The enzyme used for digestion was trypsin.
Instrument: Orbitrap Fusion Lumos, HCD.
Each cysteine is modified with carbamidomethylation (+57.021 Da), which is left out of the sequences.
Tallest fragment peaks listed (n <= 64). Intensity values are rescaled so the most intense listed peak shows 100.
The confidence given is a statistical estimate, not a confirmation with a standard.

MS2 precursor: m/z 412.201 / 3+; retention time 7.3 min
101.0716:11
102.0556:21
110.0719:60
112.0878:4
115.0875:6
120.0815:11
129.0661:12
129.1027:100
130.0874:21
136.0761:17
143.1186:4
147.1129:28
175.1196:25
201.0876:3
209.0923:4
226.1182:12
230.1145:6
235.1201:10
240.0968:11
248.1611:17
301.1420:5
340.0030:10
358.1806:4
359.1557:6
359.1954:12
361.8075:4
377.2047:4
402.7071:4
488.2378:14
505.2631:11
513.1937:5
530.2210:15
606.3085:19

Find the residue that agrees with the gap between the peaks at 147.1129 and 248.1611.
The spacing comes out at 101.0482. That corresponds to threonine (T), residue mass 101.0477.

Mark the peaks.
147.1129 is y1 +K; 248.1611 is y2 +T; 377.2047 is y3 +E; 505.2631 is y4 +Q; 606.3085 is y5 +T; 359.1557 is b3 +DKD; 530.2210 is b5 +GN; 129.1027 is y1-H2O; 130.0874 is y1-NH3; 359.1954 is y3-H2O; 488.2378 is y4-NH3; 226.1182 is b2-H2O; 513.1937 is b5-NH3; 101.0716 is Q immonium; 102.0556 is E immonium

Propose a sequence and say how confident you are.
DKDGNVTQETK (0.99)

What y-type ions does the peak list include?
y1, y2, y3, y4 and y5.

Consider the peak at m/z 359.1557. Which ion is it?
Ion b3 is the peak at m/z 359.1557: the first 3 residues (DKD), charge 1+.

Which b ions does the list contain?
b3 and b5.